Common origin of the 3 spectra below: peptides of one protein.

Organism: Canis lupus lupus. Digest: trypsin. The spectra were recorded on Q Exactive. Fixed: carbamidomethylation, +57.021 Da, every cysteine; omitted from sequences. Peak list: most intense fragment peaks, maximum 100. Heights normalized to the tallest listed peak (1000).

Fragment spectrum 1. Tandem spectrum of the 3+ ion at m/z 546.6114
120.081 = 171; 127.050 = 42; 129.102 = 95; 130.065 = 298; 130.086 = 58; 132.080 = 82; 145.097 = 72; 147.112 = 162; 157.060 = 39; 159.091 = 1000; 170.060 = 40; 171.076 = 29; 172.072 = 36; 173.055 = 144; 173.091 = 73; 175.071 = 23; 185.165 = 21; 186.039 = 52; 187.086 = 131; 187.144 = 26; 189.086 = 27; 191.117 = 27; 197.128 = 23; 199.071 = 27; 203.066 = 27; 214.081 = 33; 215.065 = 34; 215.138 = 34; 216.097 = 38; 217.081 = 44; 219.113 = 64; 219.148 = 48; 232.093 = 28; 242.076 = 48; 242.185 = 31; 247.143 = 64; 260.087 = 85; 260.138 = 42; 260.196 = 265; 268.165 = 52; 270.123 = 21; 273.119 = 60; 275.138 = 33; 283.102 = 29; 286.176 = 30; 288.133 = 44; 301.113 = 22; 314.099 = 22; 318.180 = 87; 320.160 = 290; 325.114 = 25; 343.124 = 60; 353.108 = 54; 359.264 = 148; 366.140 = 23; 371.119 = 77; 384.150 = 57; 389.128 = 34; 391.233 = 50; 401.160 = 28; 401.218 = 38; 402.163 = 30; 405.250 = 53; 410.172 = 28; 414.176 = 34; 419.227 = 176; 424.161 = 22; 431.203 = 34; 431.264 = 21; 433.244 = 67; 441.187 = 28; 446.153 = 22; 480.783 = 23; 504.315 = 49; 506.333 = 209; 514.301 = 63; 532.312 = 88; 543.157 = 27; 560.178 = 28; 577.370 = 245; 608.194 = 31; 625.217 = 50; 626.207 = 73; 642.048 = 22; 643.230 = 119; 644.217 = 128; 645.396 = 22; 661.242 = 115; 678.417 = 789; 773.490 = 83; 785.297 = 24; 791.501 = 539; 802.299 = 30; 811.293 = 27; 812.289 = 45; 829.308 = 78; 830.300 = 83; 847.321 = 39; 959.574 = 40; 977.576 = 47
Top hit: GN[+0.9840]SEGNTWLTAFVLK
Confidence: 98%
Not ruled out: none found
Fragment annotation:
ion	m/z
imm(F)	120.08
y1-H2O+	129.10
y1-NH3+	130.09
internal TA-CO	145.10
y1+	147.11
imm(W)	159.09
internal GN	172.07
b2+	173.06
internal TA	173.09
internal N[+0.9840]S-CO	175.07
internal LT-CO	187.14
internal SE-CO	189.09
internal AF-CO	191.12
internal LT-H2O	197.13
internal SE-H2O	199.07
internal N[+0.9840]S	203.07
internal LT	215.14
internal NT	216.10
internal SE	217.08
internal AF	219.11
internal FV-CO	219.15
a3+	232.09
b3-H2O+	242.08
y2-H2O+	242.19
internal FV	247.14
b3+	260.09
internal TW-CO	260.14
y2+	260.20
internal LTA-H2O	268.17
internal TW-H2O	270.12
internal GNT	273.12
internal EGN-H2O	283.10
internal LTA	286.18
internal TW	288.13
internal EGN	301.11
internal AFV	318.18
internal TAF	320.16
y3+	359.26
b4-H2O+	371.12
b4+	389.13
internal TWL	401.22
internal EGNT	402.16
internal TAFV	419.23
internal AFVL	431.26
internal LTAF	433.24
b5+	446.15
y8-NH3++	480.78
y4+	506.33
y5+	577.37
b7-H2O+	643.23
b7-NH3+	644.22
b7+	661.24
y6+	678.42
y7-H2O+	773.49
y7+	791.50
b8-H2O+	829.31
b8-NH3+	830.30
b8+	847.32
y8-H2O+	959.57
y8+	977.58

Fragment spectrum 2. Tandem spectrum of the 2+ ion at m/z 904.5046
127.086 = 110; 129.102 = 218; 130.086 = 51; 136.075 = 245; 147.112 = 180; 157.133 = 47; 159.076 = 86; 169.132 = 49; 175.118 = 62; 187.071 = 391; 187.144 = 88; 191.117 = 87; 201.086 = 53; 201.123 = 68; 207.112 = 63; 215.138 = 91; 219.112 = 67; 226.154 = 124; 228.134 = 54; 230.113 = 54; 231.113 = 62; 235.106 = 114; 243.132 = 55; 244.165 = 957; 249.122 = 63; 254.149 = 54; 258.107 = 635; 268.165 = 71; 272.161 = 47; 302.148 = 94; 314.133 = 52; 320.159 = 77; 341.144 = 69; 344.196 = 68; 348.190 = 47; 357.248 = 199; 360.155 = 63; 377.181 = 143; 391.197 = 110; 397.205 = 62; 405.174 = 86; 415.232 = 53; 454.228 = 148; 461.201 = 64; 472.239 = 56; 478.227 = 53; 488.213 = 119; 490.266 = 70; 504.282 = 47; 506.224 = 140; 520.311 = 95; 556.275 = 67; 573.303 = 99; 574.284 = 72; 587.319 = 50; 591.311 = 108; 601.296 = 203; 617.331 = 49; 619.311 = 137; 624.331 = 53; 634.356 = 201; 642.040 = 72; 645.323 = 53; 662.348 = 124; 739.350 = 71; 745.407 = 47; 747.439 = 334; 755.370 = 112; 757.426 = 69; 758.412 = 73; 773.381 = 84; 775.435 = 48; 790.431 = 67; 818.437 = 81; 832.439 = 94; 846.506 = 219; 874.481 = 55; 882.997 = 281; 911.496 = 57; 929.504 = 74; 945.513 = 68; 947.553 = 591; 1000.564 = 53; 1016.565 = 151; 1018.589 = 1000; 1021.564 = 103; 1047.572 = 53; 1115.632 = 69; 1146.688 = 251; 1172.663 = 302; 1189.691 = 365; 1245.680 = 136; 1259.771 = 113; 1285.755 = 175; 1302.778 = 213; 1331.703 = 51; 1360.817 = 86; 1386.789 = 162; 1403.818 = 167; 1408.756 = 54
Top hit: GEAFTLK[+43.0058]ATVLNYLPK
Confidence: 90%
Not ruled out: none found
Fragment annotation:
ion	m/z
y1-H2O+	129.10
y1-NH3+	130.09
imm(Y)	136.08
y1+	147.11
a2+	159.08
b2+	187.07
internal TL-CO	187.14
internal AF-CO	191.12
internal EA	201.09
internal TV	201.12
internal TL	215.14
internal AF	219.11
y2-H2O+	226.15
internal LN	228.13
a3+	230.11
internal FT-H2O	231.11
y2+	244.17
internal FT	249.12
internal ATV-H2O	254.15
b3+	258.11
internal ATV	272.16
internal AFT-H2O	302.15
internal AFT	320.16
y3+	357.25
a4+	377.18
internal LNY	391.20
b4+	405.17
a5+	478.23
b5-H2O+	488.21
internal VLNY	490.27
internal LNYL	504.28
b5+	506.22
y4+	520.31
a6+	591.31
b6-H2O+	601.30
y5-NH3+	617.33
b6+	619.31
y5+	634.36
y6+	747.44
b7-NH3+	773.38
y7+	846.51
y8+	947.55
y9+	1018.59
y10-NH3+	1172.66
y10+	1189.69
y11-NH3+	1285.76
y11+	1302.78
y12-NH3+	1386.79
y12+	1403.82

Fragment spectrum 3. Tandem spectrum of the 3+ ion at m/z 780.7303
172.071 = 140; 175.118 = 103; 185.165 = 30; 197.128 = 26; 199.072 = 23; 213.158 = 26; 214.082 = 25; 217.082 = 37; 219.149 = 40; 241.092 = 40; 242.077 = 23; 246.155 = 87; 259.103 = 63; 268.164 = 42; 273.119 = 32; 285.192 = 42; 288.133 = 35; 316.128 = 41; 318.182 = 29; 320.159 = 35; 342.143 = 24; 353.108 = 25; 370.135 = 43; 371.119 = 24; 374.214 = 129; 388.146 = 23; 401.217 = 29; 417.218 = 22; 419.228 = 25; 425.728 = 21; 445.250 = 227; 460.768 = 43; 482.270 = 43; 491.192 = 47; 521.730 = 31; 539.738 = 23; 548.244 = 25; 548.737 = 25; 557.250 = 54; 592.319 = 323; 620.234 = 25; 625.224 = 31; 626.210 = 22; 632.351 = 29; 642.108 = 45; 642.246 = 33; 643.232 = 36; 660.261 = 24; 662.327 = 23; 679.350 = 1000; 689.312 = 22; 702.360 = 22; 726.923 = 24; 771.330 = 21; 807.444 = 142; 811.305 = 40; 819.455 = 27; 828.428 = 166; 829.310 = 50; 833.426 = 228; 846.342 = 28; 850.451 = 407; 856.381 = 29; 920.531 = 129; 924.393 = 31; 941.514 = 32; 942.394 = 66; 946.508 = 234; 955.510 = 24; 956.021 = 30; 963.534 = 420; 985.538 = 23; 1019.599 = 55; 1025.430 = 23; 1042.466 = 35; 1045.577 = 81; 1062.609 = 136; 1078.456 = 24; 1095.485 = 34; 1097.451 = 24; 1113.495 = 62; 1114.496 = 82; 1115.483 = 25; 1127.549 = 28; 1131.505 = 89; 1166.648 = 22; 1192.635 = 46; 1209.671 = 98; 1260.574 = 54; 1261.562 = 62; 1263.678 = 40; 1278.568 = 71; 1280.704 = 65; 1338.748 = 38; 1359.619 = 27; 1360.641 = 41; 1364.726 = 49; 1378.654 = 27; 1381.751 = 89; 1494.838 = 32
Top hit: GNSEGNTWLTAFVLK[+43.0058]SFAQAR
Confidence: 90%
Not ruled out: none found
Fragment annotation:
ion	m/z
b2+	172.07
y1+	175.12
internal VL-CO	185.17
internal SE-H2O	199.07
internal VL	213.16
internal SE	217.08
b3-H2O+	241.09
b3-NH3+	242.08
y2+	246.16
b3+	259.10
internal GNT	273.12
internal LK[+43.0058]	285.19
internal TW	288.13
internal AFV	318.18
internal TAF	320.16
b4-H2O+	370.14
b4-NH3+	371.12
y3+	374.21
b4+	388.15
internal TWL	401.22
y7-NH3++	417.22
internal TAFV	419.23
y7++	425.73
y4+	445.25
y8++	482.27
y5+	592.32
b7-H2O+	642.25
b7-NH3+	643.23
b7+	660.26
y6-NH3+	662.33
y6+	679.35
b8-NH3+	829.31
y7-NH3+	833.43
b8+	846.34
y7+	850.45
b9-NH3+	942.39
y8-NH3+	946.51
y8+	963.53
y9-NH3+	1045.58
y9+	1062.61
b11-H2O+	1113.50
b11-H2O+ isotope	1114.50
b11+	1131.51
y10-NH3+	1192.64
y10+	1209.67
y11-NH3+	1263.68
b12+	1278.57
y11+	1280.70
b13-H2O+	1359.62
y12-NH3+	1364.73
y12+	1381.75
y13+	1494.84

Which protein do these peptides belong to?
Alpha-2-macroglobulin (A2M, Q7SIH1, Bos taurus).